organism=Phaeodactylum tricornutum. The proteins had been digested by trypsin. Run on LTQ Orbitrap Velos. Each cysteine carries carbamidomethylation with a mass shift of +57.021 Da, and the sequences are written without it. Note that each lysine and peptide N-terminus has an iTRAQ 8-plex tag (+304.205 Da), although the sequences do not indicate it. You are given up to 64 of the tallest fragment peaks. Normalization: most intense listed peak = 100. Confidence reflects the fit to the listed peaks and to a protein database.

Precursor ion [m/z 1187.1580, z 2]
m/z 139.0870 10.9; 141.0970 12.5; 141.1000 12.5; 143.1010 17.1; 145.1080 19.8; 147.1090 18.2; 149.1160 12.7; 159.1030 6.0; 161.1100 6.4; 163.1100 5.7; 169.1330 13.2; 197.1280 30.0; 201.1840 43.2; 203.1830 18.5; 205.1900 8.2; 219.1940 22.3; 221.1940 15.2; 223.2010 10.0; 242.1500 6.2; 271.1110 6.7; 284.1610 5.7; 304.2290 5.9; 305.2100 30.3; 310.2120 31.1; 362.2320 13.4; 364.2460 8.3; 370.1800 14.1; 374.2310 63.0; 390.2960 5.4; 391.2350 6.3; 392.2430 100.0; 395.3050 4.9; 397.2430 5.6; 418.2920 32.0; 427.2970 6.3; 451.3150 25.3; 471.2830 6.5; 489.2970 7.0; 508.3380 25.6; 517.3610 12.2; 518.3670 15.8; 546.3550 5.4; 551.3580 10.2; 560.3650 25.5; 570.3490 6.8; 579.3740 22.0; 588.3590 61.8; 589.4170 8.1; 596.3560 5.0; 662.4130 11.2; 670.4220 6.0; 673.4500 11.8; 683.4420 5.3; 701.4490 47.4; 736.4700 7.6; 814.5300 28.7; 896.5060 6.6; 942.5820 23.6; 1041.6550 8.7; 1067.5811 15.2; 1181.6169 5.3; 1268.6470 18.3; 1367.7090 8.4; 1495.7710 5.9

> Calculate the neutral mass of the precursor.
Neutral mass = 2 × (m/z − 1.00728) = 2372.301 Da.

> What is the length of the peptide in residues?
Peptide length = 18 residues.

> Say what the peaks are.
305.2100 → whole tag
310.2120 → internal PVI
364.2460 → a1
392.2430 → b1
451.3150 → y1
471.2830 → b2-H2O
489.2970 → b2
508.3380 → y2
560.3650 → a3
570.3490 → b3-H2O
579.3740 → y3
588.3590 → b3
662.4130 → y4-CH4SO
673.4500 → a4
683.4420 → b4-H2O
701.4490 → b4
814.5300 → b5
896.5060 → y6-CH4SO
942.5820 → b6
1041.6550 → b7
1181.6169 → y10-CH4SO
1268.6470 → y11-CH4SO
1367.7090 → y12-CH4SO
1495.7710 → y13-CH4SO

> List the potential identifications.
SPVIIQVSNGGGSFM[Oxidation]AGK
Reliability: very strong
Also possible: none found

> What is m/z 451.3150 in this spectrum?
The ion at m/z 451.3150 is y1, corresponding to the last residue (K), charge 1+.

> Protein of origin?
fructose-bisphosphate aldolase (Fba3, B7G4R3), residues 55 to 72.

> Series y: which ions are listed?
y1, y2 and y3.